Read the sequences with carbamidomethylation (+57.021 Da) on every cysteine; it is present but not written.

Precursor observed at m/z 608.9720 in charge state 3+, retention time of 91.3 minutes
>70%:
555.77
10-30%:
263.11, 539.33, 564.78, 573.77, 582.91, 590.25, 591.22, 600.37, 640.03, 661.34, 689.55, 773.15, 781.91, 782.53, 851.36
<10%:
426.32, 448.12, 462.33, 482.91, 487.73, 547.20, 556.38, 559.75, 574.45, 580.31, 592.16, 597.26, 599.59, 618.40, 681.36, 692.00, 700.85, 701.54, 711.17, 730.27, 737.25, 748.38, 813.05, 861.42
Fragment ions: 462.33: y4 | 737.25: y6 +M[Oxidation]Q | 851.36: y7 +N | 482.91: y8^2+ +L | 539.33: y9^2+ +L | 582.91: y10^2+ +S | 692.00: y12^2+ +FA | 813.05: y14^2+ +EL | 661.34: b6 | 861.42: b8 +SL | 487.73: b9^2+ +L | 573.77: y10-H2O^2+ | 730.27: b7-H2O | 590.25: y5 or b5
Call: LSELFASLLNM[Oxidation]QGEEK (confidence 0.99)
Chemical formula: C79H129N19O28S; Calculated monoisotopic mass: 1823.8975 Da; Precursor mass error: -1.8 ppm; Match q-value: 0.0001; From protein: Mannose-6-phosphate isomerase (manA, P00946)

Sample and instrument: The sample material stems from Escherichia coli. Conditions of this sample: method: C18 nanoLC, Orbitrap Fusion Lumos, positive mode, DDA CID. Peptides were produced with trypsin as the protease. Fragment ions were generated by CID. Expect fragment mass errors of up to 0.5 m/z.